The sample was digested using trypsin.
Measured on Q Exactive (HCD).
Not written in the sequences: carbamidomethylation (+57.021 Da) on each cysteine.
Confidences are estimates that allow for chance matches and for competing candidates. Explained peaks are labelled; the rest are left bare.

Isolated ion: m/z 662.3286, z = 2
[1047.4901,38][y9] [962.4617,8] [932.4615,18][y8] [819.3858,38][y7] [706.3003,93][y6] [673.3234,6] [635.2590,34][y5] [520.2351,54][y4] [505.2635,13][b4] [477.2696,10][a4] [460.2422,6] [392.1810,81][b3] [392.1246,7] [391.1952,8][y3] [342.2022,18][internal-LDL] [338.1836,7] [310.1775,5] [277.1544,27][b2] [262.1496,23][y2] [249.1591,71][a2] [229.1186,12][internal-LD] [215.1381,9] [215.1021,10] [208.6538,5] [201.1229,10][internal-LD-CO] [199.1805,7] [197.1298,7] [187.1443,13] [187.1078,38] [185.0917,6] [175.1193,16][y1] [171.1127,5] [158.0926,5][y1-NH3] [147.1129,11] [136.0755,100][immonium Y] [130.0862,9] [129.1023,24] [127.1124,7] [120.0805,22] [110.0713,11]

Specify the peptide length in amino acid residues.
Peptide length = 11 residues.

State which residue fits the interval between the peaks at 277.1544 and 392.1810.
The two peaks differ by 115.0266; this matches aspartate (D), residue mass 115.0269.

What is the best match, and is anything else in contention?
#1 YLDLIAN(deam)EESR - high, 99%